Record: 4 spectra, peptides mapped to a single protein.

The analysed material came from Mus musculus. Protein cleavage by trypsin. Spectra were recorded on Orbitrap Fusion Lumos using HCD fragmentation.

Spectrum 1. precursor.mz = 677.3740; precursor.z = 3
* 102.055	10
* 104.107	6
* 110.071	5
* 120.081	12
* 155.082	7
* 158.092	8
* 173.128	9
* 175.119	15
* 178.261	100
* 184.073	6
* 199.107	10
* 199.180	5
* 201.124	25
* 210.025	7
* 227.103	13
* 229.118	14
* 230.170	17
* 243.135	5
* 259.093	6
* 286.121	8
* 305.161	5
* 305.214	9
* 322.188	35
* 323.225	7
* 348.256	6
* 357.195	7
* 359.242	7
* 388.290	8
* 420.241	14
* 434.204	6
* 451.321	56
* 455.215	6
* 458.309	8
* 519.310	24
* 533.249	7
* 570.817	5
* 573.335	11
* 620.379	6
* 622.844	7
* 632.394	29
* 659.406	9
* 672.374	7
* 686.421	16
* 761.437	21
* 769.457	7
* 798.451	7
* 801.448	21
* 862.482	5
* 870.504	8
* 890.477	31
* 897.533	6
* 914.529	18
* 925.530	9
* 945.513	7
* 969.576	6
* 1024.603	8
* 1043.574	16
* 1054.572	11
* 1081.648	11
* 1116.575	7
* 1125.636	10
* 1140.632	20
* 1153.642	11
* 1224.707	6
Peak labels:
m/z 175.12: y(1)
m/z 359.24: y(3)
m/z 458.31: y(4)
m/z 573.34: y(5)
m/z 686.42: y(6)
m/z 801.45: y(7)
m/z 914.53: y(8)
m/z 1043.57: y(9)
m/z 1140.63: y(10)
m/z 570.82: y(10)^2+
m/z 420.24: b(1)
m/z 519.31: b(2)
m/z 632.39: b(3)
m/z 761.44: b(4)
m/z 890.48: b(5)
m/z 1116.58: b(7)
m/z 158.09: y(1)-NH3
m/z 862.48: a(5)
m/z 455.22: PEID internal
m/z 102.06: imm(E)
m/z 305.21: tag ion
Peptide call: [TMTpro]-DVLEEPEIDLDVALR
Probability: 99%

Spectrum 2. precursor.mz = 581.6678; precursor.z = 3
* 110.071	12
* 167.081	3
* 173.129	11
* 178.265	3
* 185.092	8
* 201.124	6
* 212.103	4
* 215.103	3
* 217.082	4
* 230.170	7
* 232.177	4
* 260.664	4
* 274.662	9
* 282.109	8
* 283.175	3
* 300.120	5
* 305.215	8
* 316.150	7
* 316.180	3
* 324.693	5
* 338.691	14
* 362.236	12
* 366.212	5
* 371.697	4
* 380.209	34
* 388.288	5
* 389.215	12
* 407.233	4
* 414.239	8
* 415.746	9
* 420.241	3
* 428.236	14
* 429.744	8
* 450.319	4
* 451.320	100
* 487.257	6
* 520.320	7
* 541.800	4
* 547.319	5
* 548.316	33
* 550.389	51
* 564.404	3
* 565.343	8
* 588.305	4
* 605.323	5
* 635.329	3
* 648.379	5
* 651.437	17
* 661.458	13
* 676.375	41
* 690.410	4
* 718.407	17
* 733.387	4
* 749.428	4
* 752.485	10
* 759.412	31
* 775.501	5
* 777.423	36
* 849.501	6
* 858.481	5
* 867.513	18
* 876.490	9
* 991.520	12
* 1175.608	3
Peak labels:
m/z 451.32: y(1)
m/z 550.39: y(2)
m/z 651.44: y(3)
m/z 752.49: y(4)
m/z 867.51: y(5)
m/z 362.24: b(1)
m/z 548.32: b(2)
m/z 676.38: b(3)
m/z 777.42: b(4)
m/z 876.49: b(5)
m/z 991.52: b(6)
m/z 849.50: y(5)-H2O
m/z 759.41: b(4)-H2O
m/z 858.48: b(5)-H2O
m/z 1175.61: b(8)-H2O
m/z 520.32: a(2)
m/z 648.38: a(3)
m/z 749.43: a(4)
m/z 173.13: TV-CO internal
m/z 201.12: TV internal
m/z 215.10: VD internal
m/z 217.08: DT internal
m/z 316.15: TVD internal
m/z 305.22: tag ion
Peptide call: [TMTpro]-GWQTVDTTVK[TMTpro]
Probability: 99%

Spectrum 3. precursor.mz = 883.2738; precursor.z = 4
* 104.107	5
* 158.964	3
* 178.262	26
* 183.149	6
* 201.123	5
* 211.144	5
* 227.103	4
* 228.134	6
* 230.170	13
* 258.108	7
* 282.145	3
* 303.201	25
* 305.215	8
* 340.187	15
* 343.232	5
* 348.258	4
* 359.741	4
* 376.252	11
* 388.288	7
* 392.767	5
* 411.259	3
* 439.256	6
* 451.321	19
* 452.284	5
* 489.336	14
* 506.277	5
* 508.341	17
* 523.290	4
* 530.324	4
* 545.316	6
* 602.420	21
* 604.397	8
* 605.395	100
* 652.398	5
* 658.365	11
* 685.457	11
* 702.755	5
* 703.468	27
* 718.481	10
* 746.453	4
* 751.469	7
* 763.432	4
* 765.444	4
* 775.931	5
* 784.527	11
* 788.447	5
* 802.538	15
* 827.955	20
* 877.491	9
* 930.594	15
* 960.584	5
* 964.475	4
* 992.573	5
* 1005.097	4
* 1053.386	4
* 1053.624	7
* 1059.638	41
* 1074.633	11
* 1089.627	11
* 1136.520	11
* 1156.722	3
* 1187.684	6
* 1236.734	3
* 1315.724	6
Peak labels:
m/z 451.32: y(1)
m/z 508.34: y(2)
m/z 605.40: y(3)
m/z 303.20: y(3)^2+
m/z 718.48: y(4)
m/z 359.74: y(4)^2+
m/z 1156.72: y(8)
m/z 376.25: b(1)
m/z 489.34: b(2)
m/z 602.42: b(3)
m/z 703.47: b(4)
m/z 802.54: b(5)
m/z 930.59: b(6)
m/z 1059.64: b(7)
m/z 1074.63: b(14)^2+
m/z 1187.68: b(16)^2+
m/z 685.46: b(4)-H2O
m/z 784.53: b(5)-H2O
m/z 348.26: a(1)
m/z 183.15: PL-CO internal
m/z 201.12: TV internal
m/z 211.14: PL internal
m/z 227.10: EP internal
m/z 228.13: VQ internal
m/z 258.11: QE internal
m/z 282.15: PPS internal
m/z 340.19: EPL internal
m/z 439.26: PLEV internal
m/z 788.45: K[TMTpro]EPE internal
m/z 960.58: PPSFVK[TMTpro] internal
m/z 992.57: PSFVK[TMTpro]E internal
m/z 305.22: tag ion
Peptide call: [TMTpro]-ALLTVQEPPSFVK[TMTpro]EPEPLEVLPGK[TMTpro]
Probability: 99%

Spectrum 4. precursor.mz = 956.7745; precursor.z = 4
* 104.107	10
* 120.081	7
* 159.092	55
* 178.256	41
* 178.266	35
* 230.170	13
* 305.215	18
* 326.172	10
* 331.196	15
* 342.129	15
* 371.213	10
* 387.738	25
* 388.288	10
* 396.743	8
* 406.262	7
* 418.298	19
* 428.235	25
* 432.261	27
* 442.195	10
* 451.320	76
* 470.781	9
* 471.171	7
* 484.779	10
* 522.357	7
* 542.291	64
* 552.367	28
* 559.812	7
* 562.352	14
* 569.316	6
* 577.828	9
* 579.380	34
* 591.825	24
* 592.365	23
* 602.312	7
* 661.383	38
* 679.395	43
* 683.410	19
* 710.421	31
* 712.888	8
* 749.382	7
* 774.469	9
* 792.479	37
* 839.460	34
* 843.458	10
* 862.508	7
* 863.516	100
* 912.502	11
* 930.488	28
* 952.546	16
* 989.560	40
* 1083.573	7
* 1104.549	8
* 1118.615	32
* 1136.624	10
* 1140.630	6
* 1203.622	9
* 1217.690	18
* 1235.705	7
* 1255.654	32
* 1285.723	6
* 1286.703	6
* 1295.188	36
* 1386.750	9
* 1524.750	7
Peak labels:
m/z 451.32: y(1)
m/z 579.38: y(2)
m/z 710.42: y(3)
m/z 839.46: y(4)
m/z 952.55: y(5)
m/z 1285.72: y(8)
m/z 1386.75: y(9)
m/z 1295.19: y(18)^2+
m/z 406.26: b(1)
m/z 592.37: b(3)
m/z 679.40: b(4)
m/z 792.48: b(5)
m/z 863.52: b(6)
m/z 1136.62: b(8)
m/z 1235.71: b(9)
m/z 562.35: y(2)-NH3
m/z 661.38: b(4)-H2O
m/z 774.47: b(5)-H2O
m/z 1118.62: b(8)-H2O
m/z 1217.69: b(9)-H2O
m/z 326.17: VPE internal
m/z 342.13: PED internal
m/z 471.17: PEDE internal
m/z 159.09: imm(W)
m/z 305.22: tag ion
Peptide call: [TMTpro]-TSVSLAWSVPEDEGGSK[TMTpro]VTGYLIEMQK[TMTpro]
Probability: 99%
Another precursor seems to contribute: [TMTpro]-IFDYSPLDPTQDFNTQMTK[TMTpro] [z=3] - y(2) 552.37, y(3) 683.41, b(4) 843.46, b(5) 930.49, b(7) 1140.63, b(8) 1255.65

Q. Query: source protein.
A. Titin (Ttn, A2ASS6).